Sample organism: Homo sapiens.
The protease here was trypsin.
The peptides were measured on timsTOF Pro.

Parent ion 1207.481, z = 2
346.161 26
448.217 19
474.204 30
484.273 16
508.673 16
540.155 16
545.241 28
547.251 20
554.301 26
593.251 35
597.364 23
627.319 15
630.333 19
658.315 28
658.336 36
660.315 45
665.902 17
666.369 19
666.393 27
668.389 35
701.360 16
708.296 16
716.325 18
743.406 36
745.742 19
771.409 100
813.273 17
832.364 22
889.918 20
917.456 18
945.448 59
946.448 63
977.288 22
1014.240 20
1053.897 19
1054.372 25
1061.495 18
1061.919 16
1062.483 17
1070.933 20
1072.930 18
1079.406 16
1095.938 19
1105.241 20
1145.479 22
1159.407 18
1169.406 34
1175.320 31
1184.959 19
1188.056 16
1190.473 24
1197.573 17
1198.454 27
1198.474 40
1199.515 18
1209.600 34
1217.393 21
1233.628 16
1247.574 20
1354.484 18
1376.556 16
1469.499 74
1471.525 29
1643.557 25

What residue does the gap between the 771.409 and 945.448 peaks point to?
Here the gap is 174.039, a match for cysteine (C) with propionamide with its residue mass of 174.046.

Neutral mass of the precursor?
Neutral mass = 2 × (m/z − 1.00728) = 2412.947 Da.

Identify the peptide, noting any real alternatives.
C(pam)VAEALLC(pam)N(deam)GQDDC(pam)GDSSDER
Probability correct: 0.98

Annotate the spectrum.
771.409 -> b7 | 1469.499 -> y13 | 946.448 -> b8 isotope | 945.448 -> b8 | 1198.474 -> p-H2O++ | 593.251 -> y5 | 1169.406 -> y10 | 474.204 -> b4 | 545.241 -> b5 | 658.315 -> b6 | 1054.372 -> y9 | 1643.557 -> y14 | 1070.933 -> y19++ | 630.333 -> a6 | 1354.484 -> y12 | 917.456 -> a8 | 813.273 -> y14-H2O++ | 1061.919 -> y19-H2O++